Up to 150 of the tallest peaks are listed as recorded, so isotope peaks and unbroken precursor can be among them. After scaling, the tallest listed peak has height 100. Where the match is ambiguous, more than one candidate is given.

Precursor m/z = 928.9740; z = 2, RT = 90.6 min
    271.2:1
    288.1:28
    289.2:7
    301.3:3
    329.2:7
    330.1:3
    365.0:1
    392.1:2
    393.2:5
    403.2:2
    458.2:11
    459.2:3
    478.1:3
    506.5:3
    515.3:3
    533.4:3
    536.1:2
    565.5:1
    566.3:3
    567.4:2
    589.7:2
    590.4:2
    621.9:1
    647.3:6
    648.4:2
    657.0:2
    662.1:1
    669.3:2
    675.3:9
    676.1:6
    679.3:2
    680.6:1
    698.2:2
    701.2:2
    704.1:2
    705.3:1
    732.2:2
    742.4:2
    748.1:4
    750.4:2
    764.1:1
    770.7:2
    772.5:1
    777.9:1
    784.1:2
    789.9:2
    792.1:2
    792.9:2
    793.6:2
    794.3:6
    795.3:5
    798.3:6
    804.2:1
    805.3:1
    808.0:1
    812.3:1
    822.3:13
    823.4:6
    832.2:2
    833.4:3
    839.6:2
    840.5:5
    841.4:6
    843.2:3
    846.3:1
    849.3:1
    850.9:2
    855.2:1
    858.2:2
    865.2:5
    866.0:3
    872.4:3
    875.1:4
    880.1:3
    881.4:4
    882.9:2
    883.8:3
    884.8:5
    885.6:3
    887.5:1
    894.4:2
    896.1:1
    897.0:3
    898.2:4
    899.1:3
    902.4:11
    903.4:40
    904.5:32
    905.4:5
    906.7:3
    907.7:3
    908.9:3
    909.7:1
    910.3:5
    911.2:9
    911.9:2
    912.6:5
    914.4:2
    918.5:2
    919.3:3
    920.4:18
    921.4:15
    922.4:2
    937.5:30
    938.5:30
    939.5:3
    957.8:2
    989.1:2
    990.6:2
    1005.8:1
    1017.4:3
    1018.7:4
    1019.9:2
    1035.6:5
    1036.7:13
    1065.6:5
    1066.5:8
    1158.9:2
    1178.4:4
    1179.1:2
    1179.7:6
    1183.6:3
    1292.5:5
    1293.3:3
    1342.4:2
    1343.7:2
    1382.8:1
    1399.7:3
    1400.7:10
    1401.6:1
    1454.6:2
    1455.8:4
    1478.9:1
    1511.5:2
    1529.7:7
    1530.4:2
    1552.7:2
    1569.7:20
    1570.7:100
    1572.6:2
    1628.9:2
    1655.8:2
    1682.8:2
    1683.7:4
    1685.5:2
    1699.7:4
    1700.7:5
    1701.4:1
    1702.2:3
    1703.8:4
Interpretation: [+229.1629]-VEGC[+57.0215]FN[+0.9840]QLLYDIR
Certainty: 0.99
Also possible: nothing close
Error: -0.4 ppm
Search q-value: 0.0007
Measured neutral mass: 1855.933 Da
Residues whose order the peaks leave open: Q7-L8
Matched peaks: y2 = 288.1, a1 = 301.3, b1 = 329.2, y3 = 403.2, b2 = 458.2, b2+i = 459.2, b3 = 515.3, y4 = 566.3, a4 = 647.3, b4 = 675.3, a5 = 794.3, b5 = 822.3, b5+i = 823.4, y7-18 = 902.4, y7-17 = 903.4, b6-18 = 919.3, y7 = 920.4, b6 = 937.5, y8-18 = 1017.4, y8 = 1035.6, b8 = 1178.4, y11 = 1399.7, b10 = 1454.6, b11 = 1569.7, b12 = 1682.8

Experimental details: Taxon: Homo sapiens. Conditions of this sample: material: bronchoalveolar lavage fluid supernatant; mixed groups: active TB pretreatment and end of treatment in one TMT set; extract: albumin and IgG depleted, C18 StageTip fractionated peptides; fraction: fraction 4. Proteins were digested with trypsin. The peptide ions were fragmented by CID; the mass spectrometer was Orbitrap Fusion Lumos. Fragments were measured at unit resolution, so match them within 0.5 m/z.